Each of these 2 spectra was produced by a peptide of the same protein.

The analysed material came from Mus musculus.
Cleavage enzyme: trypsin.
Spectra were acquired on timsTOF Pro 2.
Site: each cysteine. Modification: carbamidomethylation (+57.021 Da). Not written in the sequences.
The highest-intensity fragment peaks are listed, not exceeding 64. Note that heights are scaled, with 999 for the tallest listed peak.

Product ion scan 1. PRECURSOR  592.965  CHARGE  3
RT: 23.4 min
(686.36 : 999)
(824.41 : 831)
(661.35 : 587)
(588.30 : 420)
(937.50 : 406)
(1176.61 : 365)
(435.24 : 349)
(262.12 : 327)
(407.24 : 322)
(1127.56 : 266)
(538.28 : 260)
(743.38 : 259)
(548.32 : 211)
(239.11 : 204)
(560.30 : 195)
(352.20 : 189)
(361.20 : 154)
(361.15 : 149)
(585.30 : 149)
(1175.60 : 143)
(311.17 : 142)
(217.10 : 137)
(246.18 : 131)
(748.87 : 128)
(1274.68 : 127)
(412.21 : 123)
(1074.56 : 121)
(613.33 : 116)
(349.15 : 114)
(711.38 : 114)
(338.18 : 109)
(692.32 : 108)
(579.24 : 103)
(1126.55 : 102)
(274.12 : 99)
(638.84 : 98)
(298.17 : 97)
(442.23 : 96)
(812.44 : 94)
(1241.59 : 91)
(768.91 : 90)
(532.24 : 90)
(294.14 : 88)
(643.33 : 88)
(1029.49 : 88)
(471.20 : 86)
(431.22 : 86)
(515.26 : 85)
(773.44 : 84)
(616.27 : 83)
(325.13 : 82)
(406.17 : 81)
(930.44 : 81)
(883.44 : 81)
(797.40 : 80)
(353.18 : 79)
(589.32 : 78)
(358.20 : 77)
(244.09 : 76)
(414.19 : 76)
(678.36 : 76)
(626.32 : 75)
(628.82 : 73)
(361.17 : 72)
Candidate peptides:
1. GSFNPVTHIYTAQDVK [0.99]
Fragment annotation: y12++ 686.36 | y7 824.41 | y6 661.35 | y10++ 588.30 | y8 937.50 | internal PVTH 435.24 | internal FN 262.12 | y13++ 743.38 | internal PVTHI 548.32 | internal TH 239.11 | y5 560.30 | internal THI 352.20 | y3 361.20 | y10 1175.60 | internal NPV 311.17 | y2 246.18 | y11 1274.68 | y9 1074.56 | internal SFN 349.15 | internal PVTHIY 711.38 | internal VTH 338.18 | b3-H2O 274.12 | internal THIY 515.26 | b4 406.17 | internal QD 244.09 | internal AQDV 414.19 | y11-H2O++ 628.82

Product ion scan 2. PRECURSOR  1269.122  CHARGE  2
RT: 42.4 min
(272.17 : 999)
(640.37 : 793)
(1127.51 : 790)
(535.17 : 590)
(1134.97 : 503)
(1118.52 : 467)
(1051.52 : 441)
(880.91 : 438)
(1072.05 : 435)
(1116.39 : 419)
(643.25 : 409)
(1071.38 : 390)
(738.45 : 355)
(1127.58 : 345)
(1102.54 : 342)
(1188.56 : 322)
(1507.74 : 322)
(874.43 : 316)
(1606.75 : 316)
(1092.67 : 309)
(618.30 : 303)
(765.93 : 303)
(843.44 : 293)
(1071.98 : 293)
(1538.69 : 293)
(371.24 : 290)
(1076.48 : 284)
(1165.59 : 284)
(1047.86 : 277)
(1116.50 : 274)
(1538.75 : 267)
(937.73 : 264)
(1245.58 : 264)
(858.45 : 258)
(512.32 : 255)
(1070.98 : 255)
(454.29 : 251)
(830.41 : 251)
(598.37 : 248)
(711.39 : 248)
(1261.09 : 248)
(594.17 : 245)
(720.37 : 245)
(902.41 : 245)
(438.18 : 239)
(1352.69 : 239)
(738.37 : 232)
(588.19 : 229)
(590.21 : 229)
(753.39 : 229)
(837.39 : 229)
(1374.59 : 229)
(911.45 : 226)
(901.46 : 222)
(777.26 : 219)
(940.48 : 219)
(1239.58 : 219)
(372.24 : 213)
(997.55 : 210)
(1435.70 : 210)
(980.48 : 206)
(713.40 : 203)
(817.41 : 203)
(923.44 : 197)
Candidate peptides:
1. ALVIGGEACMWGEYVDSTNLVPR [0.99]
Fragment annotation: y2 272.17 | b7 640.37 | y20++ 1127.51 | y20-H2O++ 1118.52 | b11 1188.56 | y3 371.24 | b12 1245.58 | y19++ 1070.98 | b5 454.29 | y5 598.37 | b8 711.39 | y8 901.46

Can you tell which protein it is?
Beta-hexosaminidase subunit alpha (Hexa, P29416).

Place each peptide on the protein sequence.
GSFNPVTHIYTAQDVK (225-240), ALVIGGEACMWGEYVDSTNLVPR (449-471).

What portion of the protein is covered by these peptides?
7% coverage, from 39 of 528 residues.